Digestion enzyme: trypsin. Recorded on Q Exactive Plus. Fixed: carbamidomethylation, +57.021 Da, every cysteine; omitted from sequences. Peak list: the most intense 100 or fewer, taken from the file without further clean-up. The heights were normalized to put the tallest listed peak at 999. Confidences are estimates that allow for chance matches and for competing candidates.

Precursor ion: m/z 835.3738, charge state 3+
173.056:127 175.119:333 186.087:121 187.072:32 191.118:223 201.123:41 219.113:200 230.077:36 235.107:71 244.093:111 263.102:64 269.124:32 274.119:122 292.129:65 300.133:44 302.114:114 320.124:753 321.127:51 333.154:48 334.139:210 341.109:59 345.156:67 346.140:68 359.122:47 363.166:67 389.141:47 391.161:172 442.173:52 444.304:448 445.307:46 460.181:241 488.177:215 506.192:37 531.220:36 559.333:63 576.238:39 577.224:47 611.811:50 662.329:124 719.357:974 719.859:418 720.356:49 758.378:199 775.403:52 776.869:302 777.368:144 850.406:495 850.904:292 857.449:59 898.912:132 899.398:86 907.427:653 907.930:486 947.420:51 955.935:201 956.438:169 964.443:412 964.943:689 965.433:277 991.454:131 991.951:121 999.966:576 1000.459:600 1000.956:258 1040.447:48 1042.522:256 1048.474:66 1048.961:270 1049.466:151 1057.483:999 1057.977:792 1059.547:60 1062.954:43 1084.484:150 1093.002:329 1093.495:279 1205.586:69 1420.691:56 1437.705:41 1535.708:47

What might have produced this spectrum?
GDFAN[Deamidated]ANNFDNTYGQVSEDLRR
Conf.: 98%
Next best: none

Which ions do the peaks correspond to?
y1+: 175.119
y3+: 444.304
y4+: 559.333
y6+: 775.403
y9+: 1059.547
y10++: 611.811
y11++: 662.329
y12+: 1437.705
y12++: 719.357
y13++: 776.869
y14++: 850.406
y15++: 907.427
y16++: 964.443
y17++: 999.966
y18++: 1057.483
y19++: 1093.002
b2+: 173.056
b3+: 320.124
b4+: 391.161
b5+: 506.192
b6+: 577.224
y6-NH3+: 758.378
y7-NH3+: 857.449
y9-NH3+: 1042.522
y10-NH3+: 1205.586
y12-NH3+: 1420.691
y13-NH3+: 1535.708
y15-NH3++: 898.912
y16-NH3++: 955.935
y17-NH3++: 991.454
y18-H2O++: 1048.474
y18-NH3++: 1048.961
y19-NH3++: 1084.484
b3-H2O+: 302.114
b5-H2O+: 488.177
a3+: 292.129
a4+: 363.166
internal AN: 186.087
internal AN[Deamidated]: 187.072
internal FA-CO: 191.118
internal FA: 219.113
internal DN: 230.077
internal DF-CO: 235.107
internal DF: 263.102
internal DFA: 334.139
b3+ isotope: 321.127
y3+ isotope: 445.307
y12++ isotope: 719.859
y12++ 2nd isotope: 720.356
y13++ isotope: 777.368
y14++ isotope: 850.904
y15++ isotope: 907.930
y16-NH3++ isotope: 956.438
y16++ isotope: 964.943
y17-NH3++ isotope: 991.951
y17++ isotope: 1000.459
y17++ 2nd isotope: 1000.956
y18-NH3++ isotope: 1049.466
y18++ isotope: 1057.977
y19++ isotope: 1093.495